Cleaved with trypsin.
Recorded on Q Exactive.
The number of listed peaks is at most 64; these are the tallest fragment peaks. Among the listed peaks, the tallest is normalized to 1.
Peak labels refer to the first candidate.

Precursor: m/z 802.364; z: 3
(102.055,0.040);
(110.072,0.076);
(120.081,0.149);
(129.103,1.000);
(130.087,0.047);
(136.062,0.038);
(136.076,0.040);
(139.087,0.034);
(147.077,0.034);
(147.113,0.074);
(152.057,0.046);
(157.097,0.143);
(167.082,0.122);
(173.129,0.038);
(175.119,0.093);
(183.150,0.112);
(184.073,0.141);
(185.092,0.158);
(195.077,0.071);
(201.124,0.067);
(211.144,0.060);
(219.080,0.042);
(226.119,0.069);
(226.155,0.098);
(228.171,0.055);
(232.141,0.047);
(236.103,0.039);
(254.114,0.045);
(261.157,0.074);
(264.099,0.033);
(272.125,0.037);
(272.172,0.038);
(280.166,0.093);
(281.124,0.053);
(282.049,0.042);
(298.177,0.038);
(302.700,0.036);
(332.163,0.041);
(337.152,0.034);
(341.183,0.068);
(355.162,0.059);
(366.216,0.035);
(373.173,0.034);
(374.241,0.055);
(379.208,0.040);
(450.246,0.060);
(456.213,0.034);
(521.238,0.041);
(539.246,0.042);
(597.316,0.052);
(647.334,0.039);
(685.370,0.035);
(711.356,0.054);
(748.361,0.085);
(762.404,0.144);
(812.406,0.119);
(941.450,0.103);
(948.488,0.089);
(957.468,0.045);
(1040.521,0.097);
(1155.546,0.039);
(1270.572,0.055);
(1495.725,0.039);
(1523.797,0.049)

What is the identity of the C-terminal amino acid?
Arginine, i.e. R.

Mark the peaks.
175.119 (y1 +R); 232.141 (y2 +G); 379.208 (y3 +F); 450.246 (y4 +A); 597.316 (y5 +F); 711.356 (y6 +N); 812.406 (y7 +T); 941.450 (y8 +E); 1040.521 (y9 +V); 1155.546 (y10 +D); 1270.572 (y11 +D); 1495.725 (y13 +PK); 748.361 (y13^2); 282.049 (b2 +NS[+79.9663]); 184.073 (b2-H3PO4); 281.124 (b3-H3PO4); 280.166 (internal-PLS-H2O); 298.177 (internal-PLS); 332.163 (internal-LSM); 341.183 (internal-PKD); 456.213 (internal-PKDD); 102.055 (imm. E); 120.081 (imm. F)

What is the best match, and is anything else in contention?
1. NS[+79.9663]PLSMLSPKDDVETNFAFGR: confident, 98%